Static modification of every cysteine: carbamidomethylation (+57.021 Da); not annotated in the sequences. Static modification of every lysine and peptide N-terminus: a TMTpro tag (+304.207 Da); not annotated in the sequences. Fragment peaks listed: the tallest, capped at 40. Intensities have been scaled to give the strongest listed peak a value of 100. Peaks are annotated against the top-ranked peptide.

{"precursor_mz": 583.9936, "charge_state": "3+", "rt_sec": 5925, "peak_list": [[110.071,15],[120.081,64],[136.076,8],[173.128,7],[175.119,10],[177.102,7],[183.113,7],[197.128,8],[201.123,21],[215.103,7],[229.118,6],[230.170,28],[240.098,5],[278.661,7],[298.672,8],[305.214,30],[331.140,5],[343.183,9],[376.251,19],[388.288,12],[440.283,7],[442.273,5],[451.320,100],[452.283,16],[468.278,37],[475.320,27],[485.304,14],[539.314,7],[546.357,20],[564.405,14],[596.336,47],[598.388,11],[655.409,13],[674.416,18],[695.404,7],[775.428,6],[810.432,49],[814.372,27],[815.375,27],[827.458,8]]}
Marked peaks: 451.320 is y1, 598.388 is y2, 655.409 is y3, 827.458 is y5, 468.278 is b1, 596.336 is b2, 695.404 is b3, 810.432 is b4, 440.283 is a1, 201.123 is internal DL-CO, 215.103 is internal VD, 229.118 is internal DL, 120.081 is imm F, 136.076 is imm Y, 305.214 is tag ion
Rank 1: YQVDLGDGFK
ID confidence: confident, 99%
Close rivals: none close
PTMs: only the fixed ones
Elemental formula: C68[13C]14H126N14[15N]4O23
Theoretical neutral mass: 1748.9594 Da
Matched intensity: 56%
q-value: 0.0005
Source protein: VPS10 domain-containing receptor SorCS2 (SORCS2, Q96PQ0)
Protein positions: 816-825
Organism: Homo sapiens
Precursor neutral mass: 1748.959 Da

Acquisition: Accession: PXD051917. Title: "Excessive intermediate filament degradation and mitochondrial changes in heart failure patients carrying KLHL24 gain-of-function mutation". The origin of the sample is Homo sapiens. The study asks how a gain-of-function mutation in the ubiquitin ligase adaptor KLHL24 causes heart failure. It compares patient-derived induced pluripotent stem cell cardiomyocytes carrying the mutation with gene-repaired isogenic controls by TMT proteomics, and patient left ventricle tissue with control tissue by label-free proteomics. The digest was prepared with trypsin. Acquired on Orbitrap Exploris 480 with HCD.